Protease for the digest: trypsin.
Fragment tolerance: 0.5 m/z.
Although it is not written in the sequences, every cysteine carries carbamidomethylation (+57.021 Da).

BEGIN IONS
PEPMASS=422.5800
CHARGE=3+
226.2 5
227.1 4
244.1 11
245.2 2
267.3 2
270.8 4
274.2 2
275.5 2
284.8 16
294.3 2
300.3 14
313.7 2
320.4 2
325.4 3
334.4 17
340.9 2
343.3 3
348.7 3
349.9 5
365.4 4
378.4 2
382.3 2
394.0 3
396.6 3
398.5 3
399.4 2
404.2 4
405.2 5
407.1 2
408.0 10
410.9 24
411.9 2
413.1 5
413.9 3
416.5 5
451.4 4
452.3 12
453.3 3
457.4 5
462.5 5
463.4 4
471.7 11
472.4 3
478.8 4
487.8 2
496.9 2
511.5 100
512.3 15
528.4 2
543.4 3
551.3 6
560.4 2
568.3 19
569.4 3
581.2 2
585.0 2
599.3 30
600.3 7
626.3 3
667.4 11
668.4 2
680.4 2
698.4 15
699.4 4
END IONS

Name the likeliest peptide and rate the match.
KLTPQVFSAFK [near certain, 99%]

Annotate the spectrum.
284.8 b5^2; 294.3 y2; 300.3 y5^2; 334.4 b6^2; 343.3 b3; 408.0 b7^2; 452.3 y4; 453.3 y4+i; 568.3 b5; 599.3 y5; 600.3 y5+i; 667.4 b6; 668.4 b6+i; 698.4 y6; 699.4 y6+i

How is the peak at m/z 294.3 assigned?
You are looking at y2 at m/z 294.3, which corresponds to the last 2 residues (FK), charge 1+.